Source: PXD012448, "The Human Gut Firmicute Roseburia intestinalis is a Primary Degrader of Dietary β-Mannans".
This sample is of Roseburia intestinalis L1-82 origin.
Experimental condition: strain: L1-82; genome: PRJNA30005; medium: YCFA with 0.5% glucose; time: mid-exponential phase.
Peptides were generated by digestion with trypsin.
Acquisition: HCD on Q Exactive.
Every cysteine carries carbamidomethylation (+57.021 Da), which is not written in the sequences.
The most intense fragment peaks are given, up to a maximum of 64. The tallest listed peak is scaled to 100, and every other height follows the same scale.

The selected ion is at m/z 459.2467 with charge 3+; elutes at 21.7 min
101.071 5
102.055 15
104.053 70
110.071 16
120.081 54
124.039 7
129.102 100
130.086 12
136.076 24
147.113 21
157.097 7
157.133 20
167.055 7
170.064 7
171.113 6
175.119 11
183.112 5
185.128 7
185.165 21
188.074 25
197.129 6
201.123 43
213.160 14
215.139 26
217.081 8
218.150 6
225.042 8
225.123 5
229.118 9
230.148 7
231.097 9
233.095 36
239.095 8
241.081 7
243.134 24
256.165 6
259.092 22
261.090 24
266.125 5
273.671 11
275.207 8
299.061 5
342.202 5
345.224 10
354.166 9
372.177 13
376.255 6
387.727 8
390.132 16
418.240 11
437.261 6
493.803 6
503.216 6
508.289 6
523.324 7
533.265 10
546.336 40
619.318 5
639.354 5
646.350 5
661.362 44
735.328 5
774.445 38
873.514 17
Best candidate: MEELVLDSGVRK [99%]
Modified residues: none; Elemental formula: C58H102N16O20S; Precursor error: +0.4 ppm; Backbone bonds with an ion: 7 of 11; Protein: Tail assembly chaperone (RIL182_02237, C7GBZ8); Protein's organism: Roseburia intestinalis; Precursor neutral mass: 1374.718 Da; Stretches of unproven order: M1-E2, S8-R11
Fragment matches:
- Imm-E, 102.055
- Imm-M, 104.053
- y1-H2O, 129.102
- y1-NH3, 130.086
- y1, 147.113
- a2, 233.095
- b2, 261.090
- y5 2+, 273.671
- internal ELV, 342.202
- internal EEL-H2O, 354.166
- internal EEL, 372.177
- y7 2+, 387.727
- b3, 390.132
- y8 2+, 437.261
- y9 2+, 493.803
- b4, 503.216
- y5, 546.336
- y6, 661.362
- y7, 774.445
- y8, 873.514